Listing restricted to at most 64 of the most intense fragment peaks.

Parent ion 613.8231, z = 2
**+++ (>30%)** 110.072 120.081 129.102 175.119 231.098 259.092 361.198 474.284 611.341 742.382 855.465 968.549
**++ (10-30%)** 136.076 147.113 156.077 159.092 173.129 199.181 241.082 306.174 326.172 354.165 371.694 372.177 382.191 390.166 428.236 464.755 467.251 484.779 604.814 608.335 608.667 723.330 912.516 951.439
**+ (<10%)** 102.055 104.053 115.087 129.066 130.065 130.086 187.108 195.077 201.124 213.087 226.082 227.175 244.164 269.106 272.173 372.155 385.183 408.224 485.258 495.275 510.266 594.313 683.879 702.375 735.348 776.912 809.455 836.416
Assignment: EEILMHLWR
Est. probability: 0.99
Mods: none
Theoretical neutral mass: 1225.6278 Da
Error: +3.2 ppm
Share of listed intensity explained: 70%
Taxon: Homo sapiens
Order taken from the database: none
Interpreted peaks:
102.055 a1+
104.053 M immonium
110.072 H immonium
159.092 W immonium
175.119 y1+
199.181 IL-CO internal
227.175 IL internal
231.098 a2+
241.082 b2-H2O+
259.092 b2+
269.106 MH internal
306.174 y4++
354.165 b3-H2O+
361.198 y2+
371.694 y5++
372.177 b3+
382.191 LMH internal
428.236 y6++
467.251 b4-H2O+
474.284 y3+
484.779 y7++
485.258 b4+
495.275 ILMH internal
594.313 y4-NH3+
604.814 precursor-H2O++
611.341 y4+
735.348 b6-H2O+
742.382 y5+
855.465 y6+
968.549 y7+

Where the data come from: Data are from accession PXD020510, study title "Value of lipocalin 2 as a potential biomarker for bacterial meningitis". Source species: Homo sapiens. Discovery proteomics of cerebrospinal fluid from adults with bacterial meningitis, tuberculous meningitis, encephalitis or non-CNS infections, to find protein biomarkers that identify the cause of CNS infection. Candidates (lipocalin 2) were then validated by ELISA in an independent cohort. Digestion enzyme: trypsin. For these measurements the instrument was Q Exactive HF.